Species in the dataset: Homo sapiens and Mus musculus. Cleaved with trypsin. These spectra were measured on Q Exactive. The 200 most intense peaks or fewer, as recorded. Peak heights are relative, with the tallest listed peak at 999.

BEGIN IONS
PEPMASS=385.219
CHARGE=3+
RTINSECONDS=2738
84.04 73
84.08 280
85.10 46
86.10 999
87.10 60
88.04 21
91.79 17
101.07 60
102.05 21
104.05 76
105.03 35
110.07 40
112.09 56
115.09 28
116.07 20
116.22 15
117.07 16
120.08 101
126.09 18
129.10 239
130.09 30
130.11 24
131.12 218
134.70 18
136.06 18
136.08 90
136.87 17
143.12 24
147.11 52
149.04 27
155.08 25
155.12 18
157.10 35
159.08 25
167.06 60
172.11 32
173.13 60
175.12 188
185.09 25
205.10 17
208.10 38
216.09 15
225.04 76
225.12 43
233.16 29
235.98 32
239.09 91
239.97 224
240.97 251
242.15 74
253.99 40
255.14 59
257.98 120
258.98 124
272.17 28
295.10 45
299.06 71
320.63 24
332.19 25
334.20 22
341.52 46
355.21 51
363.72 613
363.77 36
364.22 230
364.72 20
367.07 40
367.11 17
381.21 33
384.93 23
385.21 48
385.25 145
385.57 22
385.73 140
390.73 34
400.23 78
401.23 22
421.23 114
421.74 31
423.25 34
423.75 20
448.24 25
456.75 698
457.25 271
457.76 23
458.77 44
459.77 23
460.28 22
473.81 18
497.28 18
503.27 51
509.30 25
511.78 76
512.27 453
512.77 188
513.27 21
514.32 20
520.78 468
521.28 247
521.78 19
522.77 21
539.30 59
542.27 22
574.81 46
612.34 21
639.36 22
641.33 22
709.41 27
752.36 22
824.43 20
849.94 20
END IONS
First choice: LQADGLRGAPR (firm)
Molecular formula: C48H84N18O15; Backbone bonds with an ion: 8 of 10; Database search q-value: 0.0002; Source protein: Mitochondrial basic amino acids transporter (SLC25A29, Q8N8R3); Taxon: Homo sapiens; Neutral mass: 1152.635 Da; Order not shown by the fragments: G5-R7
Fragment assignments: 84.04: immonium Q-NH3, 86.10: immonium L/I, 87.10: immonium L/I 13C, 88.04: immonium D, 101.07: immonium Q, 112.09: immonium R-NH3, 172.11: y3++, 175.12: y1, 225.12: b2-NH3, 242.15: b2, 255.14: y2-NH3, 272.17: y2, 355.21: y7-NH3++, 363.72: y7++, 364.22: y7++ 13C, 364.72: y7++ 13C2, 400.23: y4, 401.23: y4 13C, 421.23: y8++, 421.74: y8++ 13C, 448.24: y9-NH3++, 456.75: y9++, 457.25: y9++ 13C, 457.76: y9++ 13C2, 511.78: y10-H2O++, 512.27: y10-NH3++, 512.77: y10-NH3++ 13C, 513.27: y10-NH3++ 13C2, 520.78: y10++, 521.28: y10++ 13C, 521.78: y10++ 13C2, 539.30: y5-NH3, 709.41: y7-NH3